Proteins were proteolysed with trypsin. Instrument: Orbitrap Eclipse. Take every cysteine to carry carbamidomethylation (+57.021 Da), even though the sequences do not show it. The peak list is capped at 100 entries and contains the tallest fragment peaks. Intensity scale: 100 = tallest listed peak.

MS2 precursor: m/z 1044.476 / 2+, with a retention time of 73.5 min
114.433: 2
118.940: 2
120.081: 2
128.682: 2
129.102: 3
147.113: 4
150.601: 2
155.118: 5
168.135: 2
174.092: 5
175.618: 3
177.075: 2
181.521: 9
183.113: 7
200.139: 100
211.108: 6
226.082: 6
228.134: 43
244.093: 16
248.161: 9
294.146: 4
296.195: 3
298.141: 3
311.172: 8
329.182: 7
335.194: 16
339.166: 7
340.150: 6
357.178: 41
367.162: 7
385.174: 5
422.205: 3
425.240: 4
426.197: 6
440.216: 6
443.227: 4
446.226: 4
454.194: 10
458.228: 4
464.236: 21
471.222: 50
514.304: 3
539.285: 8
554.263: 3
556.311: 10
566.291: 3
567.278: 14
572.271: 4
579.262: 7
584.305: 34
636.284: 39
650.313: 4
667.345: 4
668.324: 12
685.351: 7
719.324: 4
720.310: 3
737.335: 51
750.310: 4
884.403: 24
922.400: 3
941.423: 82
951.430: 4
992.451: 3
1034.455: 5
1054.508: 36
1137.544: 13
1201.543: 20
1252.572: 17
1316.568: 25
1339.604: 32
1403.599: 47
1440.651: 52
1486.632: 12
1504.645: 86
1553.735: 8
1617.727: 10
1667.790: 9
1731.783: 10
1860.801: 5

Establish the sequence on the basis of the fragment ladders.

At charge 2+, a precursor m/z of 1044.476 gives a neutral mass of 2086.937 Da.

Starting from water plus a proton (19.018), the y series reads from the C-terminus:
y1 147.113: +128.095 = K
y2 248.161: +101.048 = T
y3 335.194: +87.033 = S
y4 464.236: +129.042 = E
y5 579.262: +115.026 = D
y6 636.284: +57.022 = G
y7 737.335: +101.051 = T
y8 884.403: +147.068 = F
y9 941.423: +57.020 = G
y10 1054.508: +113.085 = L/I
y11 1201.543: +147.035 = M(+15.99)
y12 1316.568: +115.025 = D
y13 1403.599: +87.031 = S
y14 1504.645: +101.046 = T
y15 1617.727: +113.082 = L/I
y16 1731.783: +114.056 = N
The last y ion falls 356.16 short of MH+, which corresponds to a stretch of undetermined residues

For the b series, read from the N-terminus and start from a proton (1.007):
b2 228.134: +227.127 = a gap consistent with A + R, or L/I + N, or Q + V
b3 357.178: +129.044 = E
b4 471.222: +114.044 = N
b5 584.305: +113.083 = L/I
b6 685.351: +101.046 = T
b(n) 1034.455: +349.104 = a stretch of undetermined residues

These singly charged ions give only part of the sequence: [gap 227.127]ENLTSDM(ox)LGFTGDESTK. L is written for L/I.

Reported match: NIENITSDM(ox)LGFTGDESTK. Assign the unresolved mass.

227.127: NI, 227.127 by calculation
Whole peptide: calculated 2086.936 Da, measured 2086.937.

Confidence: firm
Peak assignments:
120.081 → imm. F
129.102 → y1-H2O
147.113 → y1
200.139 → a2
211.108 → b2-NH3
226.082 → EN-H2O internal
228.134 → b2
244.093 → EN internal
248.161 → y2
329.182 → a3
335.194 → y3
339.166 → b3-H2O
340.150 → b3-NH3
357.178 → b3
443.227 → a4
446.226 → y4-H2O
454.194 → b4-NH3
458.228 → ENIT internal
464.236 → y4
471.222 → b4
556.311 → a5
566.291 → b5-H2O
567.278 → b5-NH3
579.262 → y5
584.305 → b5
636.284 → y6
667.345 → b6-H2O
668.324 → b6-NH3
685.351 → b6
719.324 → y7-H2O
720.310 → y7-NH3
737.335 → y7
884.403 → y8
922.400 → y17-NH3^2+
941.423 → y9
1034.455 → b9
1054.508 → y10
1137.544 → y11-CH4SO
1201.543 → y11
1252.572 → y12-CH4SO
1316.568 → y12
1339.604 → y13-CH4SO
1403.599 → y13
1440.651 → y14-CH4SO
1486.632 → y14-H2O
1504.645 → y14
1553.735 → y15-CH4SO
1617.727 → y15
1667.790 → y16-CH4SO
1731.783 → y16
1860.801 → y17